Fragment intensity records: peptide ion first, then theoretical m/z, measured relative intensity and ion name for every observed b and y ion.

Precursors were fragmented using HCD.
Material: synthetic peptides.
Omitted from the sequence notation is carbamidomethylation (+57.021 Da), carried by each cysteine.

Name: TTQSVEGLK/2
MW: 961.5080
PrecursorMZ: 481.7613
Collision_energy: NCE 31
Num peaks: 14
147.113 21 y1
203.103 42 b2
260.197 6 y2
273.168 1 y5^2
317.218 40 y3
331.161 1 b3
380.714 3 y7^2
418.193 1 b4
431.237 7 y8^2
446.261 29 y4
545.329 19 y5
632.361 100 y6
760.420 85 y7
861.468 13 y8

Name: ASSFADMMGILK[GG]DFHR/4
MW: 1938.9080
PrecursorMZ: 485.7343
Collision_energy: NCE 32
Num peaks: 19
159.076 18 b2
175.119 28 y1
312.178 21 y2
393.177 8 b4
408.709 16 y5^2
459.246 32 y3
465.251 81 y6^2
521.793 20 y7^2
550.304 100 y8^2
574.273 48 y4
579.241 17 b6
615.824 45 y9^2
681.344 15 y10^2
738.858 13 y11^2
774.377 22 y12^2
816.411 64 y5
929.495 60 y6
1042.579 8 y7
1099.601 28 y8

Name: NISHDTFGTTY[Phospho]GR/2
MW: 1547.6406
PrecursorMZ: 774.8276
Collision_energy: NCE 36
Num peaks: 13
175.119 64 y1
228.134 45 b2
232.140 14 y2
567.252 14 b5
576.218 13 y4
617.748 18 y10^2
677.265 15 y5
734.287 80 y6
881.355 67 y7
982.403 98 y8
1097.430 100 y9
1234.489 22 y10
1321.521 33 y11